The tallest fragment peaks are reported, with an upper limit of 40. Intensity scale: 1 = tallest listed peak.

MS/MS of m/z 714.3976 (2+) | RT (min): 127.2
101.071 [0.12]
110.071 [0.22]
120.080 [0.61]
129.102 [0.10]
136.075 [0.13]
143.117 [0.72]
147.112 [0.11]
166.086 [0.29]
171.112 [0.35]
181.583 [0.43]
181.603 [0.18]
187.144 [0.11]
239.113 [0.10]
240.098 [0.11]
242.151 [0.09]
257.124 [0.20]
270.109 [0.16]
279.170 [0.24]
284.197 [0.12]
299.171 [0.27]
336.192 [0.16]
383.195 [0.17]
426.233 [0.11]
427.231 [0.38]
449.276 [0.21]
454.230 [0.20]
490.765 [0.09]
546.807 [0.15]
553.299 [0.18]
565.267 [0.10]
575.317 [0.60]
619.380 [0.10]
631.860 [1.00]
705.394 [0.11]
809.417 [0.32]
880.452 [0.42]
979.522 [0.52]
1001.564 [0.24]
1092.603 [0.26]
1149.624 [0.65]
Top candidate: AVQQPDGLAVLGIF
Est. probability: 99%
Formula: C66H106N16O19; Monoisotopic mass: 1426.7820 Da; Precursor error: -1.0 ppm; Bonds covered: 9 of 13; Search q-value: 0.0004; From protein: Carbonic anhydrase 2 (CA2, P00918); Order not shown by the fragments: A1-V2, P5-L8
Assigned peaks:
Q immonium: 101.07
F immonium: 120.08
a2: 143.12
y1: 166.09
b2: 171.11
int GLA: 242.15
int QQ: 257.12
int PDG: 270.11
y2: 279.17
int LAV: 284.20
b3: 299.17
y3: 336.19
int PDGL: 383.20
b4: 427.23
y4: 449.28
int PDGLA: 454.23
int PDGLAV: 553.30
y6: 619.38
parent-H2O²⁺: 705.39
b8: 809.42
b9: 880.45
b10: 979.52
y10: 1001.56
b11: 1092.60
b12: 1149.62

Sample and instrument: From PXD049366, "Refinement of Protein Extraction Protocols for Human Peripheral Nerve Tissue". The sample originates from Homo sapiens. Experimental condition: material: sural nerve tissue, fresh frozen; extract: RIPA buffer then 8 M urea, Bullet Blender; dose: 10000 µg tissue. The digest was prepared with trypsin. The instrument was Orbitrap Eclipse, and the fragmentation method was HCD.